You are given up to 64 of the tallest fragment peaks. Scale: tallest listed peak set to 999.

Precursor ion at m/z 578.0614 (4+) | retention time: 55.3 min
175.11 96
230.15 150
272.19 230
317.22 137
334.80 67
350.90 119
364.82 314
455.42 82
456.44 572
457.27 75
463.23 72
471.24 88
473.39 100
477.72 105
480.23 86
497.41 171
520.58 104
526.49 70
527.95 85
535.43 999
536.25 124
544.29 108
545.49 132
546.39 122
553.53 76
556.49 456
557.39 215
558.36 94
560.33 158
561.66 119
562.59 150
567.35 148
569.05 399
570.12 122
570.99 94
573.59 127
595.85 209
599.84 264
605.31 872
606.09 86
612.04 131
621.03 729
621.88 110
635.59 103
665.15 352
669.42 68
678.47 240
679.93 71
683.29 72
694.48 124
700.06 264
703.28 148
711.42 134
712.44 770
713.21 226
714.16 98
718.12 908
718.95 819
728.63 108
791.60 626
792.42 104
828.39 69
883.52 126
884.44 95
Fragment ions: 175.11 (y1 +R), 497.41 (y4 +PPQ), 456.44 (y6++ +GK(tmt)), 556.49 (y8++ +AE), 621.03 (y9++ +E), 678.47 (y10++ +D), 791.60 (y12++ +PE), 665.15 (y16+++), 317.22 (b1 +(tmt)-S), 471.24 (b3 +PG), 364.82 (b5++ +TR), 477.72 (b7++ +PE), 535.43 (b8++ +D), 599.84 (b9++ +E), 635.59 (b10++ +A), 700.06 (b11++ +E), 605.31 (b13+++ +GK(tmt)), 712.44 (b16+++ +PPQ), 480.23 (y4-NH3), 669.42 (y10-H2O++), 711.42 (b5-NH3), 526.49 (b8-H2O++), 728.63 (b12++ or b5)
Match: (tmt)-SPGTRPEDEAEGK(tmt)PPQR - almost certain, 99%
PTMs: a TMT 6/10/11-plex tag on the N-terminus and a TMT 6/10/11-plex tag on K13
Elemental formula: C92[13C]8H163N27[15N]2O33
Precursor mass error: -0.5 ppm
Bond coverage: 10 of 16
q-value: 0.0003
Organism: Homo sapiens
Measured neutral mass: 2308.216 Da
Order not shown by the fragments: P2-G3, T4-R5, P6-E7, G12-K13, P14-Q16

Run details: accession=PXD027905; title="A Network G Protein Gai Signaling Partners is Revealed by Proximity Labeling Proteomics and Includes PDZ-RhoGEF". Sample origin: Homo sapiens. Proteins were proteolysed with trypsin. Run on Orbitrap Fusion, fragmented with CID. Fragments were measured at unit resolution, so match them within 0.5 m/z.